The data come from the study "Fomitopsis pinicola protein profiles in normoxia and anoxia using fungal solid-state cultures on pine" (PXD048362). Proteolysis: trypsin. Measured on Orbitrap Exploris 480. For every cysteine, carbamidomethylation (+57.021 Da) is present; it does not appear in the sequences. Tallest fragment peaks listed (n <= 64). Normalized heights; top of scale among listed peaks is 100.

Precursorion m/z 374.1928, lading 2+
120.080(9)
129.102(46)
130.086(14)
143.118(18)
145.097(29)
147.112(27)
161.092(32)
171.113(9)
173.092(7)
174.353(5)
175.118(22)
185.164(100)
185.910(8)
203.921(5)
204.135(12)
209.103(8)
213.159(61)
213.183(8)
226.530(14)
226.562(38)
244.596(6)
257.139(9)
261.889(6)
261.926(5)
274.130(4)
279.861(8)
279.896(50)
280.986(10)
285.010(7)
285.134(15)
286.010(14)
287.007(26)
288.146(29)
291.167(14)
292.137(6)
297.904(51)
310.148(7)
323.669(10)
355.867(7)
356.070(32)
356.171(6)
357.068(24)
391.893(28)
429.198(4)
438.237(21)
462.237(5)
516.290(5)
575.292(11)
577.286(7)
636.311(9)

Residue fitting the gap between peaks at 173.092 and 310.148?
The distance between the peaks is 137.056, which fits the residue mass of histidine (H), 137.059.

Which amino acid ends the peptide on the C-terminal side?
Lysine, symbol K.

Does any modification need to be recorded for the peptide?
Nope.

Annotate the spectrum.
120.080 -> imm. F; 129.102 -> y1-18; 130.086 -> y1-17; 145.097 -> a2; 147.112 -> y1; 173.092 -> b2; 204.135 -> y2; 288.146 -> y5(2+); 291.167 -> y3; 292.137 -> b3-18; 310.148 -> b3; 323.669 -> y6(2+); 356.171 -> internal AHF; 438.237 -> y4; 575.292 -> y5

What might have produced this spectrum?
TAHFSGK, 99%

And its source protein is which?
Uncharacterized protein (FOMPIDRAFT_1126211, S8FAD6, Fomitopsis schrenkii), residues 210 to 216.